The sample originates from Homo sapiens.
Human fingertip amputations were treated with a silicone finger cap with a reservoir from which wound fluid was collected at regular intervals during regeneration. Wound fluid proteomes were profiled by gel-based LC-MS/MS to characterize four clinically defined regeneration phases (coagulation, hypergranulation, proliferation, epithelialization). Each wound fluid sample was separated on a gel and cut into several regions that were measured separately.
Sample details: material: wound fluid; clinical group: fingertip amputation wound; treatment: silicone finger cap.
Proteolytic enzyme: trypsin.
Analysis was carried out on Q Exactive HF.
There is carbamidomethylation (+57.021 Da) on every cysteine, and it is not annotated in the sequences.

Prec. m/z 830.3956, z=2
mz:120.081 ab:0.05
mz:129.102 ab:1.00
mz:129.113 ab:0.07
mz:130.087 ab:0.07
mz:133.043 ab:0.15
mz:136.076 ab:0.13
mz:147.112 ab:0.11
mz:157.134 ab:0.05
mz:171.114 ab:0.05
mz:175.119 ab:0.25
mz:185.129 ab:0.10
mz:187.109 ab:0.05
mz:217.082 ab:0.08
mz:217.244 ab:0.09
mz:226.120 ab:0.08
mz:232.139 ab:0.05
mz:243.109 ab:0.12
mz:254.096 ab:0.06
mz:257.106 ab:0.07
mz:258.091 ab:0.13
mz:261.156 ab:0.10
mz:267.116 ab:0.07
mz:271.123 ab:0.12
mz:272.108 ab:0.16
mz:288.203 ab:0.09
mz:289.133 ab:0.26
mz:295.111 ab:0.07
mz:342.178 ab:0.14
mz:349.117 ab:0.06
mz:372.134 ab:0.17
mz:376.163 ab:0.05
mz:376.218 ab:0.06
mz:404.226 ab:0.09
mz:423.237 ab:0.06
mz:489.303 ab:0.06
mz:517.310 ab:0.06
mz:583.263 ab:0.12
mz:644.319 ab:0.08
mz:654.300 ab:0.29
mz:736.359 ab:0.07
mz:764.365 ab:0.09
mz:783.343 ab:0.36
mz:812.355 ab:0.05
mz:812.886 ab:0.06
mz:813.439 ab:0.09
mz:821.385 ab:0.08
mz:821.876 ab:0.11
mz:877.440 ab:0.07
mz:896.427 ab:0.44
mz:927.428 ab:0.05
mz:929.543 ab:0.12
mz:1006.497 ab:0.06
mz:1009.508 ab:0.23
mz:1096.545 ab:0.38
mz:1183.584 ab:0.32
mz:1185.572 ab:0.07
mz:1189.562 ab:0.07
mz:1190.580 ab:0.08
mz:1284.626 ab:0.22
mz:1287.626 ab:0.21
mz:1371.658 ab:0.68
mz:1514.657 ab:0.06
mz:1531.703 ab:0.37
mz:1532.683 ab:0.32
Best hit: KCSTSSLLEACTFR [99%]
Mods: only the fixed ones
Calculated monoisotopic mass: 1658.7756 Da
Bond coverage: 12 of 13
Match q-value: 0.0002
Protein match: Serotransferrin (TF, P02787)
Residues: 683-696
Protein's organism: Homo sapiens
Measured neutral mass: 1658.777 Da
Order not fixed by the main ion series: T12-F13
Peak identities: y1 = 175.119; y3 = 423.237; y4 = 583.263; y5 = 654.300; y6 = 783.343; y7 = 896.427; y8 = 1009.508; y9 = 1096.545; y10 = 1183.584; y11 = 1284.626; y12 = 1371.658; y13 = 1531.703; b2 = 289.133; b3 = 376.163; b7 = 764.365; b8 = 877.440; b9 = 1006.497; y13-NH3 = 1514.657; b2-H2O = 271.123; b2-NH3 = 272.108; precursor-H2O 2+ = 821.385; precursor-NH3 2+ = 821.876; CST internal = 349.117; immonium F = 120.081; immonium R = 129.113; immonium C(cam) = 133.043